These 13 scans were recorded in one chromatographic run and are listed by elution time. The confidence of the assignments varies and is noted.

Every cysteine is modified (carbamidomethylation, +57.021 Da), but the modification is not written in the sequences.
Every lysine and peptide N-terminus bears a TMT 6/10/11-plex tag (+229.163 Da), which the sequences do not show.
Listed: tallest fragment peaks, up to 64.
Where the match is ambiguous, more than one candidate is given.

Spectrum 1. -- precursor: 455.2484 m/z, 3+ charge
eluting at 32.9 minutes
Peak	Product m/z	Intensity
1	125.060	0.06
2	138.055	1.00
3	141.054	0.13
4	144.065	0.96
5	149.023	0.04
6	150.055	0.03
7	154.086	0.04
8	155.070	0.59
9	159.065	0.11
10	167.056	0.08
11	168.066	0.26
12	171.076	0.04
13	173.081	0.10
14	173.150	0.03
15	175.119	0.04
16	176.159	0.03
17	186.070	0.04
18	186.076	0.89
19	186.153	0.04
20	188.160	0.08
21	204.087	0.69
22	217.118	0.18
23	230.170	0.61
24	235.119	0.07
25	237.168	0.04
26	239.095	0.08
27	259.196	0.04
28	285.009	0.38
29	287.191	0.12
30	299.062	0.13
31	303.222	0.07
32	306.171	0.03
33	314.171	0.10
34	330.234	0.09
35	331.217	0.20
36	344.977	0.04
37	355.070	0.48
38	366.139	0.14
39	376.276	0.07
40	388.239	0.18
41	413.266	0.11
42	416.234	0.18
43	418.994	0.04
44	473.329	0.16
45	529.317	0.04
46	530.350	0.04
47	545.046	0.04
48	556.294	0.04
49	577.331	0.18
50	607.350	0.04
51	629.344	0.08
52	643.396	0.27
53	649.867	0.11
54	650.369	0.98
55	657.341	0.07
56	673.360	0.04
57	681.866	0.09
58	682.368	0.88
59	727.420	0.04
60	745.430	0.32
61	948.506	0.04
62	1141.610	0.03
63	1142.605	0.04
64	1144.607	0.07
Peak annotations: 376.276 [y1], 473.329 [y2], 237.168 [y2^2], 530.350 [y3], 643.396 [y4], 948.506 [y7], 287.191 [b1], 416.234 [b2], 727.420 [y5-NH3], 556.294 [b4-CH4SO], 657.341 [b5-CH4SO], 259.196 [a1], 388.239 [a2], 682.368 [parent^2], 230.170 [whole tag]
Match: GEM[Oxidation]GTP[Oxidation]GPK
ID confidence: 0.40

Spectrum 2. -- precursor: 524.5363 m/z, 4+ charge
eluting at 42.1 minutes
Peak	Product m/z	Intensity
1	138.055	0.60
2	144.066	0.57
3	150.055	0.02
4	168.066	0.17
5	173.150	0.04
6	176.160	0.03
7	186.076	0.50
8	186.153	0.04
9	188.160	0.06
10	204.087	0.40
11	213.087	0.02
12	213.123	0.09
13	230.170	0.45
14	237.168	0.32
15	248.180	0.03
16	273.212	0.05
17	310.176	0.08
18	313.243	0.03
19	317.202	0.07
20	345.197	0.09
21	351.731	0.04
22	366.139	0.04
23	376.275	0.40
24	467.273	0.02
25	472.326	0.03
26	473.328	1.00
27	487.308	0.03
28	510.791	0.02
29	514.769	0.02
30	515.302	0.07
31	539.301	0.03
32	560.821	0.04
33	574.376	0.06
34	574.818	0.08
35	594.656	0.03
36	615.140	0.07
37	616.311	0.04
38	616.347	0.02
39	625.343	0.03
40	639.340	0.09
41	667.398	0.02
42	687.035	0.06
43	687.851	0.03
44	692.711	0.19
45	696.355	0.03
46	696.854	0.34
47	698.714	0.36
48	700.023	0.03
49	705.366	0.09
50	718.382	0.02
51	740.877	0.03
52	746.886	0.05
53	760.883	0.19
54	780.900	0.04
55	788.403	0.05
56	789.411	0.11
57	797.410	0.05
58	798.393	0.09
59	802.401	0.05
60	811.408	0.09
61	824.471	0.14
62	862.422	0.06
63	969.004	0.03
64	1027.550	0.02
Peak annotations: 376.275 [y1], 473.328 [y2], 237.168 [y2^2], 574.376 [y3], 345.197 [b1], 467.273 [b5^2], 510.791 [b6^2], 539.301 [b7^2], 574.818 [b8^2], 639.340 [b9^2], 696.854 [b10^2], 760.883 [b11^2], 811.408 [b12^2], 687.851 [b10-H2O^2], 802.401 [b12-H2O^2], 317.202 [a1], 698.714 [parent^3], 230.170 [whole tag]
Match: DGSSKSGAEDQTPK with an M+1 precursor
ID confidence: 0.99
Protein match: Trans-Golgi network integral membrane protein 2 (TGOLN2, O43493) | Residues whose order the peaks leave open: G2-K5

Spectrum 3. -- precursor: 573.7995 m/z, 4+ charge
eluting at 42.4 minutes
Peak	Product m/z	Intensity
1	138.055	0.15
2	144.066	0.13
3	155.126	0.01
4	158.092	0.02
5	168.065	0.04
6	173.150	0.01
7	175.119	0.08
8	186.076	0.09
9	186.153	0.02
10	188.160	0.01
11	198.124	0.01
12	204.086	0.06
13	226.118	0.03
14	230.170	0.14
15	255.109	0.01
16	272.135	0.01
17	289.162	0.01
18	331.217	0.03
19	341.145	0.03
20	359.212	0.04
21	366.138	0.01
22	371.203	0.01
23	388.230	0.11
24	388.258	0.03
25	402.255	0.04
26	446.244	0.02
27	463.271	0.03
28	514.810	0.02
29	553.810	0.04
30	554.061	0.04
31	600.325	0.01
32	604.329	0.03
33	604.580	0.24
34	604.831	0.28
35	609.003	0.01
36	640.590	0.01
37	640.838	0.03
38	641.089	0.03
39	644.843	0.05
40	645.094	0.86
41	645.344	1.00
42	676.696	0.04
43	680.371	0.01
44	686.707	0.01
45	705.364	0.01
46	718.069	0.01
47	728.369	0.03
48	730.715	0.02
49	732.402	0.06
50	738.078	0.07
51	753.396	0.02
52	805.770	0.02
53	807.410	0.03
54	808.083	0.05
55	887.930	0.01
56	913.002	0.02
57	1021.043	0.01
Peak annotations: 175.119 [y1], 289.162 [y2], 388.230 [y3], 728.369 [y6], 359.212 [b1], 446.244 [b2], 402.255 [b3^2], 514.810 [b5^2], 158.092 [y1-NH3], 272.135 [y2-NH3], 371.203 [y3-NH3], 331.217 [a1], 341.145 [internal PQD], 230.170 [whole tag]
Match: ESKPQAGT[Phospho]ARPQDVNR
ID confidence: 0.70

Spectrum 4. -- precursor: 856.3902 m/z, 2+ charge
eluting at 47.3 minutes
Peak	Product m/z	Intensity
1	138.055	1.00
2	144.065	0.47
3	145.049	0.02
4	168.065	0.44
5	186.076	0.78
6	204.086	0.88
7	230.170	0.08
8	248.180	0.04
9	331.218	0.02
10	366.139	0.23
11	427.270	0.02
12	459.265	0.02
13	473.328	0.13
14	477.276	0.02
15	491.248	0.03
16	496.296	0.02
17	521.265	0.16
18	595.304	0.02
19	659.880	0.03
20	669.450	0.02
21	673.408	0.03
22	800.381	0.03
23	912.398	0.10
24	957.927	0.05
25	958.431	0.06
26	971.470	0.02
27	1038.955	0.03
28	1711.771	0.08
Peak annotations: 912.398 [y8], 331.218 [b1], 491.248 [b2], 800.381 [b5], 1711.771 [parent], 230.170 [whole tag]
Match: TCPPN[Deamidated]QFSCASGR
ID confidence: 0.70

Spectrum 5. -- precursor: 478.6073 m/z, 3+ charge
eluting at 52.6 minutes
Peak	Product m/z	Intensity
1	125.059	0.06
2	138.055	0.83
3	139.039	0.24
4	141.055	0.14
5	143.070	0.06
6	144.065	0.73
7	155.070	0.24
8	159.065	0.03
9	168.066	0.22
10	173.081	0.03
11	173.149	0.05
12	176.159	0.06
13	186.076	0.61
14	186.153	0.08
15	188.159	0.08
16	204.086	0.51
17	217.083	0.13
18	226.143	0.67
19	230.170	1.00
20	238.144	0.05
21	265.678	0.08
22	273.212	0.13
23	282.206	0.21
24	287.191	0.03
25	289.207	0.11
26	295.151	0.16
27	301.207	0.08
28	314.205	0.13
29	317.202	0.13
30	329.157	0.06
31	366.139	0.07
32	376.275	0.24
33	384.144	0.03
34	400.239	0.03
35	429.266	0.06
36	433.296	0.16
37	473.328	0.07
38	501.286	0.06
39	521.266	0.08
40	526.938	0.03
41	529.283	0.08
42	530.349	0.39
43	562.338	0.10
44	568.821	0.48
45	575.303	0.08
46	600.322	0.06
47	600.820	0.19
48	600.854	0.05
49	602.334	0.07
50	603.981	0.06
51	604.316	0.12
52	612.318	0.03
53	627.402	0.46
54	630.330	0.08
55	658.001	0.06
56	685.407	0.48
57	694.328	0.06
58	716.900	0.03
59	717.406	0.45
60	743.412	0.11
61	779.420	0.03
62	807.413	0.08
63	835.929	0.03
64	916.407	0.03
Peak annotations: 376.275 [y1], 433.296 [y2], 530.349 [y3], 265.678 [y3^2], 627.402 [y4], 314.205 [y4^2], 317.202 [b1], 694.328 [b4], 807.413 [b5], 400.239 [b2-CH4SO], 529.283 [b3-CH4SO], 630.330 [b4-CH4SO], 743.412 [b5-CH4SO], 289.207 [a1], 779.420 [a5], 717.406 [parent^2], 230.170 [whole tag]
Match: SM[Oxidation]ETLPPGK
ID confidence: 0.99
Protein match: Polypeptide N-acetylgalactosaminyltransferase 2 (GALNT2, Q10471) | Residues whose order the peaks leave open: M2-T4

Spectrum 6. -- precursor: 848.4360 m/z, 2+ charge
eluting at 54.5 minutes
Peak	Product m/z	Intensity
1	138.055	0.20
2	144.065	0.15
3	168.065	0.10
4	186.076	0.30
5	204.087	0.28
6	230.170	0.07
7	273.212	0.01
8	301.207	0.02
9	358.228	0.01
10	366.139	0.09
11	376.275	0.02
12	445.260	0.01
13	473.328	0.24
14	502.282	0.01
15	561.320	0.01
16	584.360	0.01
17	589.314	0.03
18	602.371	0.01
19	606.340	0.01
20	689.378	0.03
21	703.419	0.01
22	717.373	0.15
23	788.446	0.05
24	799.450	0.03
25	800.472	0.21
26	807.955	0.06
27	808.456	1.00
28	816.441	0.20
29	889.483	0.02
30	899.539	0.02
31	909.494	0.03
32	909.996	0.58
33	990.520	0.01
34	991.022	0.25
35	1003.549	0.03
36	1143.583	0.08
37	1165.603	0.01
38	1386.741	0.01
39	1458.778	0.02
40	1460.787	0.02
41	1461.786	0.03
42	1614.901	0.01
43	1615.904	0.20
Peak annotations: 376.275 [y1], 473.328 [y2], 602.371 [y3], 301.207 [b1], 358.228 [b2], 445.260 [b3], 502.282 [b4], 589.314 [b5], 717.373 [b6], 816.441 [b7], 584.360 [y3-H2O], 273.212 [a1], 561.320 [a5], 689.378 [a6], 788.446 [a7], 799.450 [parent-H3PO4^2], 230.170 [whole tag]
Match: AGSGSQVPT[Phospho]EPK
ID confidence: 0.75
Lower-ranked matches: AGSGS[Phospho]QVPTEPK (confidence 0.15)
These differ only in where the modification sits.
Protein match: Syndecan-4 (SDC4, P31431)

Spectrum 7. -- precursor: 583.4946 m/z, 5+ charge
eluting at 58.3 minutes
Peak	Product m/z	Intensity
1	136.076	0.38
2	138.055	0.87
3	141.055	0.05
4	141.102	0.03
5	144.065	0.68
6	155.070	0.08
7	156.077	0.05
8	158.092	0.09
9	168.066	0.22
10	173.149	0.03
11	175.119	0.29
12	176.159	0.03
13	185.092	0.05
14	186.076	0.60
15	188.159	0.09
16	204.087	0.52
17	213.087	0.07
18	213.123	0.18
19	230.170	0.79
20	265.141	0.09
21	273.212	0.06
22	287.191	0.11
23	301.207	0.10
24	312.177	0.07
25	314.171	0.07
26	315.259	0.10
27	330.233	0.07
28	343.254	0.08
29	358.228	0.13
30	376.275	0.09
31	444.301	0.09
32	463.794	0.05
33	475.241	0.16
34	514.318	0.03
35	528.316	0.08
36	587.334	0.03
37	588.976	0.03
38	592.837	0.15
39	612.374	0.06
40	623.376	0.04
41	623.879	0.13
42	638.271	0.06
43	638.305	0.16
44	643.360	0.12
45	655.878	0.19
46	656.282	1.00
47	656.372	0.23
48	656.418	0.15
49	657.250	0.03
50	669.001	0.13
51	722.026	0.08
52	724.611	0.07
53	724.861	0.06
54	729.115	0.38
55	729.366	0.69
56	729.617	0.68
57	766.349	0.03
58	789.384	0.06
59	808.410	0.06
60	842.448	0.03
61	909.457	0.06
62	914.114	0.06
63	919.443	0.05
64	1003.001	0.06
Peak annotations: 175.119 [y1], 312.177 [y2], 475.241 [y3], 638.305 [y4], 808.410 [y6], 909.457 [y7], 766.349 [y13^2], 287.191 [b1], 358.228 [b2], 463.794 [b5^2], 528.316 [b6^2], 592.837 [b7^2], 643.360 [b8^2], 842.448 [b12^2], 1003.001 [b15^2], 158.092 [y1-NH3], 330.233 [a2], 729.115 [parent^4], 136.076 [imm Y], 230.170 [whole tag], 729.366 [parent^4+i], 729.617 [parent^4+2i]
Match: GAPNKEETPATESPDTGLYYHR + a sodium ion in place of a proton (+21.982 Da) (site open)
ID confidence: 0.90
Protein match: Nucleobindin-1 (NUCB1, Q02818)

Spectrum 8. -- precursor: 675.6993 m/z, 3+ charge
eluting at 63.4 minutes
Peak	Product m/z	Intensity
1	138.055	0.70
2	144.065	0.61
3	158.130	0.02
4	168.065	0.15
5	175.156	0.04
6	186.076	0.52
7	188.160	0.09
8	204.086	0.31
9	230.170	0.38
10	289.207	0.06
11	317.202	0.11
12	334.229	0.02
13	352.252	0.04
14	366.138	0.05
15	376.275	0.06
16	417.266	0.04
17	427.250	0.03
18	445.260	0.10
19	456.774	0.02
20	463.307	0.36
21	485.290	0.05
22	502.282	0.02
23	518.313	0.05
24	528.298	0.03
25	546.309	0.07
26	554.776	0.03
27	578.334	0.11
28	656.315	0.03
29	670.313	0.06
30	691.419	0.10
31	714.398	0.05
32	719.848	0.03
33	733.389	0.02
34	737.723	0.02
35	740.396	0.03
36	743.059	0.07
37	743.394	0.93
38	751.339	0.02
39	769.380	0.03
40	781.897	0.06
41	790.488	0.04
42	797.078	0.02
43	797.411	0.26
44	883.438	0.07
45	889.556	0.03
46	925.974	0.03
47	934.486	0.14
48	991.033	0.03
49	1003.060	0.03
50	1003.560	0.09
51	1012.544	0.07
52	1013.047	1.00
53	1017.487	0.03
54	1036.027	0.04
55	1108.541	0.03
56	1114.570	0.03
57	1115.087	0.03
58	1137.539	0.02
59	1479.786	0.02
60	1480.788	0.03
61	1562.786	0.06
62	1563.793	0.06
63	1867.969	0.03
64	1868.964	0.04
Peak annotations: 376.275 [y1], 463.307 [y2], 578.334 [y3], 691.419 [y4], 790.488 [y5], 889.556 [y6], 1479.786 [y12], 740.396 [y12^2], 317.202 [b1], 445.260 [b2], 546.309 [b3], 714.398 [b5], 1562.786 [b13], 1563.793 [y13-NH3], 427.250 [b2-H2O], 528.298 [b3-H2O], 289.207 [a1], 417.266 [a2], 518.313 [a3], 1013.047 [parent^2], 230.170 [whole tag], 1480.788 [y12+i]
Match: SQTPAPSSEVVLDSK, carrying a sodium ion in place of a proton (+21.982 Da) at an undetermined site
ID confidence: 0.90
Protein match: Golgi membrane protein 1 (GOLM1, Q8NBJ4)

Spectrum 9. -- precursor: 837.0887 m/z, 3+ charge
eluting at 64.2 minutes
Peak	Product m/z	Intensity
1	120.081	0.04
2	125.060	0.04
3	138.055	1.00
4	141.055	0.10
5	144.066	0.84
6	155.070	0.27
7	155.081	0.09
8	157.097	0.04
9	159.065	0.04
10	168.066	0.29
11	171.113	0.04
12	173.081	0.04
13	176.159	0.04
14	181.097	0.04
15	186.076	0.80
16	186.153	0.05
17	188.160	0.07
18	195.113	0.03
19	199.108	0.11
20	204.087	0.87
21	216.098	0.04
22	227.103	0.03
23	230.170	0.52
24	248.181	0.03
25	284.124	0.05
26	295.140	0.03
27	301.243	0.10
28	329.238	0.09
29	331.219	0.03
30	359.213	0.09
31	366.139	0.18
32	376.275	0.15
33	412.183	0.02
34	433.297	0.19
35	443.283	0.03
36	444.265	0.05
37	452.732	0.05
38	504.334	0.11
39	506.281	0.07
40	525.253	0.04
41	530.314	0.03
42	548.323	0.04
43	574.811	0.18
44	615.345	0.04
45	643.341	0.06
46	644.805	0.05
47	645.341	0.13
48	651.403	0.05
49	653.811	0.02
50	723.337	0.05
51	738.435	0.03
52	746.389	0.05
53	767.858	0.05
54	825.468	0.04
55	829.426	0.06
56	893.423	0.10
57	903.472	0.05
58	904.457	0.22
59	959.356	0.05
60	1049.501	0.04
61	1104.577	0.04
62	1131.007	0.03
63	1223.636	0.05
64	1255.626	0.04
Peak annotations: 376.275 [y1], 433.297 [y2], 548.323 [y3], 904.457 [y7], 452.732 [y7^2], 1104.577 [y9], 329.238 [b1], 443.283 [b2], 530.314 [b3], 645.341 [b4], 746.389 [b5], 893.423 [b6], 829.426 [b6-CH4SO], 301.243 [a1], 230.170 [whole tag]
Match: VNSDTM[Oxidation]PTNTVSLPSGDN[Deamidated]GK
ID confidence: 0.90
Protein match: Teneurin-3 (TENM3, Q9P273) | Residues whose order the peaks leave open: P7-V11, S12-L13, P14-D17

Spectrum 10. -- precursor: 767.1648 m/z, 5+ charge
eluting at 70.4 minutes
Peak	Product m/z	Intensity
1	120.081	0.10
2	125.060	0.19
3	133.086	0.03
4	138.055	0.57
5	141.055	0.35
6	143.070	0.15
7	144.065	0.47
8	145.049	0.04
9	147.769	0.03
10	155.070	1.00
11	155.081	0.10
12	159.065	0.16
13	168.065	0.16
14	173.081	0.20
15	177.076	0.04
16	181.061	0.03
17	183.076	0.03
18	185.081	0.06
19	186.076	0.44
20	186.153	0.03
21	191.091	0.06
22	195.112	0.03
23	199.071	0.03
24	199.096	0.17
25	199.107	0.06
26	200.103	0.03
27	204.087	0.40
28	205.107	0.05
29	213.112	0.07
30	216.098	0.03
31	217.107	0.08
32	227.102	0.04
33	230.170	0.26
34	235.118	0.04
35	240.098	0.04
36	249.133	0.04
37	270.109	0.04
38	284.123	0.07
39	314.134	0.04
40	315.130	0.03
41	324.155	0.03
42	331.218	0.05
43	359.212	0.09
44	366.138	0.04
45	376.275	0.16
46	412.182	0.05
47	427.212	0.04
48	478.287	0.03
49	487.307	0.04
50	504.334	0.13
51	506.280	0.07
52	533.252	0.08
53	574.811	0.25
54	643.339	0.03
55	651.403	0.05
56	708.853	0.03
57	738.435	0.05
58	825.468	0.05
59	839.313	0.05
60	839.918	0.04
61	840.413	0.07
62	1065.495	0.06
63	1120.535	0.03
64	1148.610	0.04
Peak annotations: 376.275 [y1], 504.334 [y2], 651.403 [y3], 738.435 [y4], 825.468 [y5], 1148.610 [y8], 574.811 [y8^2], 359.212 [b1], 506.280 [b2], 643.339 [b3], 487.307 [y2-NH3], 331.218 [a1], 478.287 [a2], 120.081 [imm F], 230.170 [whole tag]
Match: EFHHGPDPTDTAPGEQAQDVASS[Phospho]PPESSFQK
ID confidence: 0.50
Lower-ranked matches: EFHHGPDPTDT[Phospho]APGEQAQDVASSPPESSFQK (confidence 0.15); EFHHGPDPTDTAPGEQAQDVAS[Phospho]SPPESSFQK (confidence 0.10); EFHHGPDPT[Phospho]DTAPGEQAQDVASSPPESSFQK (confidence 0.10)
These differ only in where the modification sits.
Protein match: Endoplasmic reticulum resident protein 44 (ERP44, Q9BS26)

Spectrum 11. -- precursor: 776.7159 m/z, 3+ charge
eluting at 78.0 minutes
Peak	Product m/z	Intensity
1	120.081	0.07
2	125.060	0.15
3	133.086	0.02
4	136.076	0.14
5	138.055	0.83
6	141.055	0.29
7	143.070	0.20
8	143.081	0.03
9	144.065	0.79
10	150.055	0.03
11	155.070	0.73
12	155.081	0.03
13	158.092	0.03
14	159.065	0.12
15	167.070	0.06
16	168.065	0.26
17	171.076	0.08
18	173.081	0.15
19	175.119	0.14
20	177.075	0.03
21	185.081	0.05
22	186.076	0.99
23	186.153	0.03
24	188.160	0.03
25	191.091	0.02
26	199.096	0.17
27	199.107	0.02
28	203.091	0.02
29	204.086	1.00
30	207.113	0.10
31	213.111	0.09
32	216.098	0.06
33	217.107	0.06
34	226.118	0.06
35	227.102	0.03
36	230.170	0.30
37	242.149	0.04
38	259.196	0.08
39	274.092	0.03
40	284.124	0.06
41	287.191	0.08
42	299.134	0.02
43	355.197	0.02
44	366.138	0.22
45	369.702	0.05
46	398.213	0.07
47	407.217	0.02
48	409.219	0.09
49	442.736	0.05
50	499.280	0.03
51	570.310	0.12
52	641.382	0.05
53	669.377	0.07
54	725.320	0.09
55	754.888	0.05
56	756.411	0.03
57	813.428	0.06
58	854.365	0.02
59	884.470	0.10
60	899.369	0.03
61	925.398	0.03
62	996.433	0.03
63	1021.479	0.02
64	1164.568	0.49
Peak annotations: 175.119 [y1], 409.219 [y3], 725.320 [y6], 854.365 [y7], 925.398 [y8], 996.433 [y9], 1021.479 [y20^2], 287.191 [b1], 570.310 [b4], 669.377 [b5], 756.411 [b6], 813.428 [b7], 884.470 [b8], 158.092 [y1-NH3], 259.196 [a1], 641.382 [a5], 1164.568 [parent^2], 120.081 [imm F], 136.076 [imm Y], 230.170 [whole tag]
Match: GP[Oxidation]P[Oxidation]GVSGALATYAAENSDSFR
ID confidence: 0.40

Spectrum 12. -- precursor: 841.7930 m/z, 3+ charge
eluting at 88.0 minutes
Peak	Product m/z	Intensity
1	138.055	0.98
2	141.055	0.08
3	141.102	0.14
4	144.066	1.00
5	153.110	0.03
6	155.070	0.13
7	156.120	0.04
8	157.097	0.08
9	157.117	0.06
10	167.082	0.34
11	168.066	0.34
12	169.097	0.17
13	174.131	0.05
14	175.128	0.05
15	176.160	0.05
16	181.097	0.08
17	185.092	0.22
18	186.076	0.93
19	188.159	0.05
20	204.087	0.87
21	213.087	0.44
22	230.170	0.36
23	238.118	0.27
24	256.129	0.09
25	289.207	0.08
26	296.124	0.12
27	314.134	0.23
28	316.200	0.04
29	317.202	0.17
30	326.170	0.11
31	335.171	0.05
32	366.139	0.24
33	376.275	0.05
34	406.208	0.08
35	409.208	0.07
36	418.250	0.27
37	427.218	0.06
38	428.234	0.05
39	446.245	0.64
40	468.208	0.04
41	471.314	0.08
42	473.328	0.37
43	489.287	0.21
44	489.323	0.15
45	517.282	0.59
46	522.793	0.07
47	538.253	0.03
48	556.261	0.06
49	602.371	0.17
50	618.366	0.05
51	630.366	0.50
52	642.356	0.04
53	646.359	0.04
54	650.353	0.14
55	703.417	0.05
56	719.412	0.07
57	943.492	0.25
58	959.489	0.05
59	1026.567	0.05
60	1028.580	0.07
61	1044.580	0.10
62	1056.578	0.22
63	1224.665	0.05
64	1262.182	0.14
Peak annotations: 376.275 [y1], 473.328 [y2], 602.371 [y3], 703.417 [y4], 1044.580 [y7], 522.793 [y7^2], 650.353 [y10^2], 317.202 [b1], 446.245 [b2], 517.282 [b3], 630.366 [b4], 943.492 [b7], 1056.578 [b8], 1224.665 [b10], 1026.567 [y7-H2O], 428.234 [b2-H2O], 289.207 [a1], 418.250 [a2], 489.287 [a3], 1028.580 [a8], 1262.182 [parent^2], 238.118 [internal APS-H2O], 256.129 [internal APS], 296.124 [internal PTD-H2O], 314.134 [internal PTD], 326.170 [internal DLP], 427.218 [internal LPTD], 230.170 [whole tag]
Match: SEALPTDLPAPSAP[Oxidation]DLTEPK
ID confidence: 0.55
Lower-ranked matches: SEALPTDLPAPSAPDLTEP[Oxidation]K (confidence 0.15)
These differ only in where the modification sits.

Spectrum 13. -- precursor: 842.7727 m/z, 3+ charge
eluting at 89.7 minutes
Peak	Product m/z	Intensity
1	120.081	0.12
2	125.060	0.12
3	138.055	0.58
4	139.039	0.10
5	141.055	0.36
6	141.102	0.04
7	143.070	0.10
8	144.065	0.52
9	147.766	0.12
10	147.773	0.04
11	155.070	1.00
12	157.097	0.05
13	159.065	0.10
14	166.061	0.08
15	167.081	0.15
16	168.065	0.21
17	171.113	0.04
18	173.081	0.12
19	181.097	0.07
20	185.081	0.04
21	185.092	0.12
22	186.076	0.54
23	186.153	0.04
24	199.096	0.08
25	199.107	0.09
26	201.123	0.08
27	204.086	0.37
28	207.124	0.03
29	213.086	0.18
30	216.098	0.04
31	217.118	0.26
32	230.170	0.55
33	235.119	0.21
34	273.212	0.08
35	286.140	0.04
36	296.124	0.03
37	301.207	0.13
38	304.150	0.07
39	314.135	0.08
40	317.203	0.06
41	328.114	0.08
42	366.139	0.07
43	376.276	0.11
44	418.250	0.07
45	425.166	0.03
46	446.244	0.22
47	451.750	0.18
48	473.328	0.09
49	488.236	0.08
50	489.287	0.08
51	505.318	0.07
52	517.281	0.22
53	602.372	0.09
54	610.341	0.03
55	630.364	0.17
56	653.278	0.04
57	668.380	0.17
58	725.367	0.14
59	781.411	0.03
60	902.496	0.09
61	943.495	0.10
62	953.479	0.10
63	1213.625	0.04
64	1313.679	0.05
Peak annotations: 376.276 [y1], 505.318 [y2], 668.380 [y3], 902.496 [y5], 451.750 [y5^2], 301.207 [b1], 610.341 [b4], 725.367 [b5], 953.479 [b7], 1213.625 [b9], 273.212 [a1], 120.081 [imm F], 230.170 [whole tag]
Match: APPDDLDLFPTPDPHYEK with an M+1 precursor
ID confidence: 0.90
Protein match: Heparan-sulfate 6-O-sulfotransferase 1 (HS6ST1, O60243) | Residues whose order the peaks leave open: P2-D4, L6-D7, L8-F9, P10-D13, P14-H15

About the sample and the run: Sample species: Homo sapiens. Reduction, alkylation, tryptic digestion, neuraminidase desialylation, TMT10plex labelling of wild type and GALNT1/2/3 knockout clones, Jacalin lectin weak affinity enrichment, high pH fractionation; nanoLC on Orbitrap Fusion with HCD/ETD fragmentation. The sample: run type: fraction series; strain: HaCaT; material: keratinocyte cell line; extract: Jacalin lectin enriched desialylated O-glycopeptides; method: TMT10plex, Orbitrap Fusion, HCD/ETD; mixed conditions: wild type, GALNT1 knockout, GALNT2 knockout, GALNT3 knockout (three clones each); fraction: high pH fraction 3. The sample was digested using trypsin.